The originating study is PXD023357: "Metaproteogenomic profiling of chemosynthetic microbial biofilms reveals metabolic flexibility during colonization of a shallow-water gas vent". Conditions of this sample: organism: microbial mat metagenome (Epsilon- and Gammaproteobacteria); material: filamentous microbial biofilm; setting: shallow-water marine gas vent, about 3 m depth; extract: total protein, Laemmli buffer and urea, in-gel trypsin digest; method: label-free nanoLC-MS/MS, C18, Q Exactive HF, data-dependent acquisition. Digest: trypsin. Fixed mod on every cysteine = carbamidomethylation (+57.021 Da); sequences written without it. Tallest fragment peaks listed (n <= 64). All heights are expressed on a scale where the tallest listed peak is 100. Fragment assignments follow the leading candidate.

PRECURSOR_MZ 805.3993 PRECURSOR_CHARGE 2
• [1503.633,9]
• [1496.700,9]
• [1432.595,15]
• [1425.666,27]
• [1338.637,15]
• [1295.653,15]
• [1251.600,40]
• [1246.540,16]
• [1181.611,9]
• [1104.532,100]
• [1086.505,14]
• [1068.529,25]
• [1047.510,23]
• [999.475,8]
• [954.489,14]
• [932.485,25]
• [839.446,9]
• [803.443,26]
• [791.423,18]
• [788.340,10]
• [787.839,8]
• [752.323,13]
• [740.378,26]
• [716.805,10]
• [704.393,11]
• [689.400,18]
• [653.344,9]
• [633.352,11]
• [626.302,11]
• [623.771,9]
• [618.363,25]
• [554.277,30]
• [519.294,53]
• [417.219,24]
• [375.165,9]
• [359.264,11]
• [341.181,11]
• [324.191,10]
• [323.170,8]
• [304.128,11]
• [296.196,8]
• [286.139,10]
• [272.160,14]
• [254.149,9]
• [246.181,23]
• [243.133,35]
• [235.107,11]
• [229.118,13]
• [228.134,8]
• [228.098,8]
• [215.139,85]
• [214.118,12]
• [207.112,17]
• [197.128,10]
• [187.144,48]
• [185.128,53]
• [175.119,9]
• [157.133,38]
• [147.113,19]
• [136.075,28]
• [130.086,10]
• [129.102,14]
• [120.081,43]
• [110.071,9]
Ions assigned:
mz,ion
147.11,y1
246.18,y2
359.26,y3
519.29,y4
618.36,y5
689.40,y6
803.44,y7
932.49,y8
1047.51,y9
1104.53,y10
1251.60,y11
626.30,y11 2+
1338.64,y12
1425.67,y13
1496.70,y14
185.13,b2
272.16,b3
129.10,y1-H2O
130.09,y1-NH3
254.15,b3-H2O
341.18,b4-H2O
157.13,a2
207.11,int. SF-CO
235.11,int. SF
120.08,imm(F)
Match: IASSFGDENAVCIVK
Assignment confidence: 99%
PTMs: only the fixed ones | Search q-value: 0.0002 | Measured neutral mass: 1608.784 Da
Likely also present: ELVEGFYAAGECSCVSVHGANR, 3+, precursor 804.70. Ions: y1 175.12, b2 243.13, y4 417.22, y5 554.28, y6 653.34, y7 740.38, y8 839.45, y9 999.48, y10 1086.51, y11 1246.54, y13 1432.60, y14 1503.63